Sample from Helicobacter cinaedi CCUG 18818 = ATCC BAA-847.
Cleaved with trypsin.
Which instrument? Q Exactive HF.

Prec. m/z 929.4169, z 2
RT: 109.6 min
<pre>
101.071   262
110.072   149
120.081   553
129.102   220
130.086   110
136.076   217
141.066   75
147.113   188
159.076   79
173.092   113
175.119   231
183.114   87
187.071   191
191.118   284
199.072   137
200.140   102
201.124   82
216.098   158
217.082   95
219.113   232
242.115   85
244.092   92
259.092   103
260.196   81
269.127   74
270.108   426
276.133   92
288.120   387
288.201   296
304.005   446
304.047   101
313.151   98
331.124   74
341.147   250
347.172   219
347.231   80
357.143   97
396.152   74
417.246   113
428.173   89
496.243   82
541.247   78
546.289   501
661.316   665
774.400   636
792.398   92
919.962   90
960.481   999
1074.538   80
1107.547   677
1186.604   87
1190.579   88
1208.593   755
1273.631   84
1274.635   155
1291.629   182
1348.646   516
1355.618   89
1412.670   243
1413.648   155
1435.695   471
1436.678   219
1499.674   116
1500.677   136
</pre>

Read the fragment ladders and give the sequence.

Taking the precursor at m/z 929.4169 with its charge of 2+, we get a neutral mass of 1856.819 Da.

y ladder (C-terminus first), start = water + proton (19.018):
y1 175.119: +156.101 = R
y2 288.201: +113.082 = L/I
y3 417.246: +129.045 = E
y4 546.289: +129.043 = E
y5 661.316: +115.027 = D
y6 774.400: +113.084 = L/I
y7 960.481: +186.081 = W
y8 1107.547: +147.066 = F
y9 1208.593: +101.046 = T
y10 1355.618: +147.025 = M(+15.99)
y12 1499.674: +144.056 = a gap (could be G + S, in either order)
Final y -> MH+: 358.15 = residues left unassigned

b series from the N-terminal end, starting value H+ (1.007):
b 187.071: +186.064 = a gap (could be W, or A + D, or E + G, in either order)
b 288.120: +101.049 = T

b 288.120 plus y 1499.674 differs from the neutral mass plus two protons by 71.04 = A

Result: [186.064]TA[144.056]M(+15.99)TFWLDEELR, incomplete where a mass is shown. Any L could be I.

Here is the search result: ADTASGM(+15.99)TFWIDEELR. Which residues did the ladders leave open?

- AD: calculated 186.064, observed 186.064
- SG: calculated 144.053, observed 144.056
Calculated mass 1856.825 Da; observed 1856.819 Da.

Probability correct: 99%
Ions assigned:
175.119  y1
288.201  y2
417.246  y3
546.289  y4
661.316  y5
774.400  y6
960.481  y7
1107.547  y8
1208.593  y9
1355.618  y10
1499.674  y12
187.071  b2
288.120  b3
1190.579  y9-H2O
1291.629  y10-CH4SO
1348.646  y11-CH4SO
1435.695  y12-CH4SO
270.108  b3-H2O
341.147  b4-H2O
428.173  b5-H2O
159.076  a2
173.092  internal TA
199.072  internal DT-H2O
216.098  internal ASG
217.082  internal DT
259.092  internal EE
120.081  immonium F
1500.677  y12 13C